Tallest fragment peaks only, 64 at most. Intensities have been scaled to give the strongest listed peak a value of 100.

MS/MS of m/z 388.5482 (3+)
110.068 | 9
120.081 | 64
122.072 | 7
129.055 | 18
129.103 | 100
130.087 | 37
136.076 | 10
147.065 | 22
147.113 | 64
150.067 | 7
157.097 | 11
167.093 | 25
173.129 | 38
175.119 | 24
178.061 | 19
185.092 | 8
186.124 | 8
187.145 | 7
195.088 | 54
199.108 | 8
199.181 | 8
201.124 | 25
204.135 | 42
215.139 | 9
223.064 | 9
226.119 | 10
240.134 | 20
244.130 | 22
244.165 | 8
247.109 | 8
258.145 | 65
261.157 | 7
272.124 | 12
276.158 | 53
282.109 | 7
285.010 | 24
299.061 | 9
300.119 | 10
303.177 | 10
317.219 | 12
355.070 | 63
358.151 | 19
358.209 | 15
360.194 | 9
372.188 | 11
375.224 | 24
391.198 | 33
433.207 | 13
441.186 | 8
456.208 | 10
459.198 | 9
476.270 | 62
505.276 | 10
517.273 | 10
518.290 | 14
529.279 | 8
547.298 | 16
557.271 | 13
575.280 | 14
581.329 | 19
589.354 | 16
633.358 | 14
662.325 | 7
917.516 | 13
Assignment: FKDPSLTVEK
Certainty: 0.99
Competing matches: none
Chemical formula: C53H86N12O17 | Precursor mass error: -0.5 ppm | Matched intensity: 42% | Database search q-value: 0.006 | Precursor neutral mass: 1162.623 Da | Order taken from the database: F1-D3, P4-S5
Labelled peaks: y1 (147.11), y2 (276.16), y3 (375.22), y4 (476.27), y5 (589.35), b3 (391.20), b5 (575.28), y1-H2O (129.10), y1-NH3 (130.09), y2-H2O (258.15), b5-H2O (557.27), internal-DPS-H2O (282.11), internal-DPS (300.12), immonium F (120.08)
Looks chimeric with: GHYTIGK, charge 2, m/z 388.21; its peaks: b2 (195.09), y2 (204.14), y3 (317.22), b3 (358.15), b4 (459.20), y5 (581.33)

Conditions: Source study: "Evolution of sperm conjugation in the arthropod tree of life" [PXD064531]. The sample: organism: Cuerna striata; material: spermatostyles (pooled from several males); extract: SDS-PAGE gel slice, in-gel tryptic digest; fraction: gel slice 2. Protein digestion was performed with trypsin. Analysis was carried out on Orbitrap Fusion Lumos.